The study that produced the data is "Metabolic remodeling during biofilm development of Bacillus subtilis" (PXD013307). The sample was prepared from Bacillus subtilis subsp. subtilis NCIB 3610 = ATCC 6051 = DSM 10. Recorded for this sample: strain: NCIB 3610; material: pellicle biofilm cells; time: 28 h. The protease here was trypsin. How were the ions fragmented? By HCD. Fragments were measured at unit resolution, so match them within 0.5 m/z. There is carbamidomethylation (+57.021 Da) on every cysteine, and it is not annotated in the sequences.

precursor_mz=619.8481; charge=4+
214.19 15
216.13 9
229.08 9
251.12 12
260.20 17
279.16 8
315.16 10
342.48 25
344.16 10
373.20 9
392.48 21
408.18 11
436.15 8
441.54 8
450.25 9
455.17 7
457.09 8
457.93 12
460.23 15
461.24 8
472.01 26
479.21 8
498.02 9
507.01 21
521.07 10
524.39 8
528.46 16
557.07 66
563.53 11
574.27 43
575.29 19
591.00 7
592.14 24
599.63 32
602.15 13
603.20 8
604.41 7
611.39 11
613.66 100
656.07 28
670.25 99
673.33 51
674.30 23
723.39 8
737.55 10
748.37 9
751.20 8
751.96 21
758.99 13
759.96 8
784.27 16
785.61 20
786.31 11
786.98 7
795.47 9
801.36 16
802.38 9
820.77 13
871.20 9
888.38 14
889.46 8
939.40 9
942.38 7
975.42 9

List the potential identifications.
1. NVQIHGVGHIGLLYSSQVNSLIK (confidence 99%)

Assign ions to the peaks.
214.19: b2, 260.20: y2, 373.20: y3, 455.17: b4, 460.23: y4, 472.01: b9 2+, 528.46: b10 2+, 557.07: b11 2+, 574.27: y5, 575.29: y5 M+1, 592.14: b5, 602.15: b17 3+, 613.66: b12 2+, 670.25: b13 2+, 673.33: y6, 674.30: y6 M+1, 748.37: b7, 751.20: b14 2+, 801.36: y7, 802.38: y7 M+1, 888.38: y8, 889.46: y8 M+1, 942.38: b9, 975.42: y9